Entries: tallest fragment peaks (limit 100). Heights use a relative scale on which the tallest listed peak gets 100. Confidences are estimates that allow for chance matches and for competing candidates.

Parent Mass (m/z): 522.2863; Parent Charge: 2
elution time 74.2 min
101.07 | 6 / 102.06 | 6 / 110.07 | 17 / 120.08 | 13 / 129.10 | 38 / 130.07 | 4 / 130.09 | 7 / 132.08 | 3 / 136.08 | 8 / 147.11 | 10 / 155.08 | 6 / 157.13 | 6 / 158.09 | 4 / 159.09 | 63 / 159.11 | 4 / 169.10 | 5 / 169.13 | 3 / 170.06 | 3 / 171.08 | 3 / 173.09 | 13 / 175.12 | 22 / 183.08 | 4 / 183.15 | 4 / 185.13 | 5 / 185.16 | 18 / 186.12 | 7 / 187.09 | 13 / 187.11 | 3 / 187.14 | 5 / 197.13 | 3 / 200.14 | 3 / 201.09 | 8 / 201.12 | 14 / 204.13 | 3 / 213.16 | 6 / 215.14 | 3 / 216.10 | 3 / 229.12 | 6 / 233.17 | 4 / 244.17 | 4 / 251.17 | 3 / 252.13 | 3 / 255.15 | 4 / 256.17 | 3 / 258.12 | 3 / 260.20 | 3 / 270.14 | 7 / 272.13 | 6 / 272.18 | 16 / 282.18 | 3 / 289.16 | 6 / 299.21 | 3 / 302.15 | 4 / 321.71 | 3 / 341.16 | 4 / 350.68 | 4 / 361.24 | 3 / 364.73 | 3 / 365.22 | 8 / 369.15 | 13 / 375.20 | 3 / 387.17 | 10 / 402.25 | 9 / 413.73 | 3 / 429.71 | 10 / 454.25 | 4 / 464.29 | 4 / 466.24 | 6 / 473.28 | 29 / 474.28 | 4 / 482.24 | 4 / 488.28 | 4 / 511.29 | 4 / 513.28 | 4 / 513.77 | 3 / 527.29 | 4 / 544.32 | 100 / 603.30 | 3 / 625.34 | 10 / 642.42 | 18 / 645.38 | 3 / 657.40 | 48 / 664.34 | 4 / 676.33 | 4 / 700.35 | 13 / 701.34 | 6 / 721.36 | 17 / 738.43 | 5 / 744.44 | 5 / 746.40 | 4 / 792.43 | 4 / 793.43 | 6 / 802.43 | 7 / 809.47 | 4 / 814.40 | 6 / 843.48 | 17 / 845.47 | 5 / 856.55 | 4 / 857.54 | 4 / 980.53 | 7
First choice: EAWIAAINR (confident, 99%)
Elemental formula: C47H74N14O13
Calculated mass: 1042.5560 Da
Bond coverage: 7 of 8
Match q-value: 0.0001
Protein: Outer membrane protein assembly factor BamD (bamD, Q9KU21)
Position in protein: 187-195
Species: Vibrio cholerae
Neutral mass: 1042.558 Da
Matched peaks: 175.12 -> y1 +R, 289.16 -> y2 +N, 402.25 -> y3 +I, 473.28 -> y4 +A, 544.32 -> y5 +A, 657.40 -> y6 +I, 843.48 -> y7 +W, 201.09 -> b2 +EA, 387.17 -> b3 +W, 158.09 -> y1-17, 272.13 -> y2-17, 527.29 -> y5-17, 413.73 -> y7-17(2+), 183.08 -> b2-18, 369.15 -> b3-18, 482.24 -> b4-18, 102.06 -> a1, 173.09 -> a2, 513.28 -> precursor-18(2+), 513.77 -> precursor-17(2+), 157.13 -> internal IA-28, 185.13 -> internal IA, 256.17 -> internal IAA, 258.12 -> internal AW, 159.09 -> imm(W)

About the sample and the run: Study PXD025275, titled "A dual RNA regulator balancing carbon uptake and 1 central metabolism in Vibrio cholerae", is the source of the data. Material from Vibrio cholerae O1 biovar El Tor str. N16961 was analysed. Sample conditions: material: cell lysate immunoprecipitate; genotype: wild type with empty vector control; treatment: anti-FLAG pull-down; medium: LB; time: mid-log phase. Proteins were cut into peptides with trypsin. How were the spectra acquired? On Q Exactive Plus, using HCD.